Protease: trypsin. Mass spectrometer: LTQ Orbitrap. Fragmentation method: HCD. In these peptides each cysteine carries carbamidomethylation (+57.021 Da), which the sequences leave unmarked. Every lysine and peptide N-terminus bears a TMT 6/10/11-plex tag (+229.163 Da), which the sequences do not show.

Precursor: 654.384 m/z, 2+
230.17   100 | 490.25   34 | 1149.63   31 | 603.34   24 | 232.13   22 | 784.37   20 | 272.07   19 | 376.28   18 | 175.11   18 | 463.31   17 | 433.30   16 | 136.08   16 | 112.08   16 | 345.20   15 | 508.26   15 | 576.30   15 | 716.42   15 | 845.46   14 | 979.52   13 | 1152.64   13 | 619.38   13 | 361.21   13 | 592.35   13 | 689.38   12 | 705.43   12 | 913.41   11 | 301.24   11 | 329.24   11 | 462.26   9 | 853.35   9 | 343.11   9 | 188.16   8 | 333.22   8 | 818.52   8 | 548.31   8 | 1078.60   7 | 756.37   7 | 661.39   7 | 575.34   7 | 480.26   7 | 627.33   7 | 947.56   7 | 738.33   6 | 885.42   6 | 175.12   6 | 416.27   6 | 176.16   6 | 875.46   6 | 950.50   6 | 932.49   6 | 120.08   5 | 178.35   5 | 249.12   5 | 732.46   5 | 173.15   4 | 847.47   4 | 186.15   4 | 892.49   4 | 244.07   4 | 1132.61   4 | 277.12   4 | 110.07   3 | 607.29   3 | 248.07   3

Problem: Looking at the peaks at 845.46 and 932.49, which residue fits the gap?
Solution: Taking the difference yields 87.03, in agreement with serine (S), residue mass 87.03.

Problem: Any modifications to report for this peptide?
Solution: No reportable modification.

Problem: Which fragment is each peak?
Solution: y1 +K 376.28; y2 +S 463.31; y3 +E 592.35; y4 +L 705.43; y5 +L 818.52; y6 +E 947.56; b1 +M 361.21; b2 +E 490.25; b3 +L 603.34; b4 +L 716.42; b5 +E 845.46; b6 +S 932.49; a1 333.22; a2 462.26; a3 575.34; whole tag 230.17

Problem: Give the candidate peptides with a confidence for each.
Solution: MELLESK (confidence 0.99)

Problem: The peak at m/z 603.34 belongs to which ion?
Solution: Identity of m/z 603.34: b3 - the first 3 residues (MEL), charge 1+.

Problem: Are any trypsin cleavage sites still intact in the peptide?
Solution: None.

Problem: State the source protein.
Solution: Intraflagellar transport protein 74 homolog (IFT74, Q96LB3, Homo sapiens), residues 456 to 462 (not unique: other genes encoding it, 1).